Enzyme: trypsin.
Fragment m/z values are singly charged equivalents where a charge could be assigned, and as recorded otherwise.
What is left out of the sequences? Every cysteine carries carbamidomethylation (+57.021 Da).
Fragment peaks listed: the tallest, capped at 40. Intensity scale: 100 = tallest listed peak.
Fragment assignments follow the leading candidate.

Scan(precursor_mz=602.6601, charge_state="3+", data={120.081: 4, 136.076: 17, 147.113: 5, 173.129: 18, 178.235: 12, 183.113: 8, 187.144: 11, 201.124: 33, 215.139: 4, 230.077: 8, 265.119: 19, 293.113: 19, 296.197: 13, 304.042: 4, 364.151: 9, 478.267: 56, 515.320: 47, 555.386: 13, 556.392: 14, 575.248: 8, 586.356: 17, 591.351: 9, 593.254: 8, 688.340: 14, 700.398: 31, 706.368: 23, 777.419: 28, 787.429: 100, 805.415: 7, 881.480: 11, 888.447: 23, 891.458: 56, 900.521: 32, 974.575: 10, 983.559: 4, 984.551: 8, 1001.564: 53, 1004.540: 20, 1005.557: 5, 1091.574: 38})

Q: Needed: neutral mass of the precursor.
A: The calculation (m/z − 1.00728) × 3 returns 1804.958 Da.

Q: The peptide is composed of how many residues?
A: A total of 18 residues.

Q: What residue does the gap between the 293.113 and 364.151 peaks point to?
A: The match is alanine (A): gap 71.038, residue mass 71.037.

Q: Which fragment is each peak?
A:
ion	m/z
y1 +K	147.11
y5	515.32
y6 +A	586.36
y7 +N	700.40
y8 +S	787.43
y9 +L	900.52
y10 +T	1001.56
b2 +YE	293.11
b3 +A	364.15
b6 +AGT	593.25
b8 +LV	805.42
y4-NH3++	201.12
y10-H2O	983.56
b6-H2O	575.25
b9-H2O	888.45
a2	265.12
a8	777.42
int. TL-CO	187.14
int. TL	215.14
immonium Y	136.08

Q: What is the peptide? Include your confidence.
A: {"YEAAGTLVTLSNAPASIK": "firm, 99%"}

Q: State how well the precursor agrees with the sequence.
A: Using the theoretical m/z of 602.6596, one obtains an error of +0.8 ppm.

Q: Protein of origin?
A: Coatomer subunit beta (LOC113506395, A0A7E5WW29, Trichoplusia ni), residues 262 to 279; it is shared, with other genes numbering 1.

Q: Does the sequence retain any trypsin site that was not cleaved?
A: Missed cleavages: none.

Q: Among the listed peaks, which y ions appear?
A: y1, y5, y6, y7, y8, y9 and y10.